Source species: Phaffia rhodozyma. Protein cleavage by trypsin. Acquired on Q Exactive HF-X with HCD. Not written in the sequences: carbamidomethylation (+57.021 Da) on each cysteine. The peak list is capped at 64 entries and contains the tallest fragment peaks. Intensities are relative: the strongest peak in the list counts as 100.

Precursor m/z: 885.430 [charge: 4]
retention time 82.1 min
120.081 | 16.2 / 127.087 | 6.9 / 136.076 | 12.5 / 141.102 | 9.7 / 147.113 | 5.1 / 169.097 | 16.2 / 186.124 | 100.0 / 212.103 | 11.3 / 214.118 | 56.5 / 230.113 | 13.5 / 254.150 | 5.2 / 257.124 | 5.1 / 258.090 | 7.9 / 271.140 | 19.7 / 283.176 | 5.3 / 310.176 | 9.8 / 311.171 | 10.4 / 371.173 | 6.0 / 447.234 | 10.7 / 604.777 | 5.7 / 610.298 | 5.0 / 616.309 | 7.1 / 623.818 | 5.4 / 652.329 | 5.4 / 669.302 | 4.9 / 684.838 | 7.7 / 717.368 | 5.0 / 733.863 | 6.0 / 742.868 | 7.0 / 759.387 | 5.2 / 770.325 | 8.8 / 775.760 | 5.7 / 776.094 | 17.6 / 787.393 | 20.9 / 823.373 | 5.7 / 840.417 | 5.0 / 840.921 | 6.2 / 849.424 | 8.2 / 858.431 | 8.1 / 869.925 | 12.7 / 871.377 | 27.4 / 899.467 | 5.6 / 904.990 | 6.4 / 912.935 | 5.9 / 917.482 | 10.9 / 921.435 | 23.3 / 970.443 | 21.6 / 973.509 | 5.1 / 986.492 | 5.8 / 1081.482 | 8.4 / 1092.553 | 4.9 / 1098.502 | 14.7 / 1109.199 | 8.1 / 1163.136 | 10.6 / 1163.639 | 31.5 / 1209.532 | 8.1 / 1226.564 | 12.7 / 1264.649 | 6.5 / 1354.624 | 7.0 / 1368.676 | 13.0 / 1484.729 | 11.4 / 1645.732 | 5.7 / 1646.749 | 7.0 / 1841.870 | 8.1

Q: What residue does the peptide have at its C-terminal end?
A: Lysine, written K.

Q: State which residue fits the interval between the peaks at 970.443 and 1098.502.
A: The two peaks differ by 128.059; this matches glutamine (Q), residue mass 128.059.

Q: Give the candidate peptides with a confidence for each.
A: NVGYGGGLLHSHIQTYPVGSFQQQVTCYHYK
Assignment confidence: 0.99
Alternative assignments: -

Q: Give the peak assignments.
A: 186.12 a2, 214.12 b2, 871.38 y6, 921.44 y15(2+), 970.44 y7, 271.14 b3, 120.08 immonium F, 1098.50 y8, 230.11 int QT, 1226.56 y9, 136.08 immonium Y, 212.10 int QT-18, 447.23 y3, 310.18 y2, 770.33 y5, 1081.48 y8-17, 849.42 b16(2+), 1841.87 y15, 1209.53 y9-17, 1109.20 y29(3+), 616.31 int PVGSFQ, 1646.75 y13 isotope, 1354.62 y10, 840.92 b16-18(2+) isotope, 604.78 y9-18(2+), 1645.73 y13, 823.37 y13(2+), 254.15 int PVG, 257.12 int QQ, 147.11 y1, 610.30 y4, 717.37 b14(2+), 840.42 b16-18(2+), 669.30 y10-17(2+)

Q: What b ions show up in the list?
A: b2, b3, b14 and b16.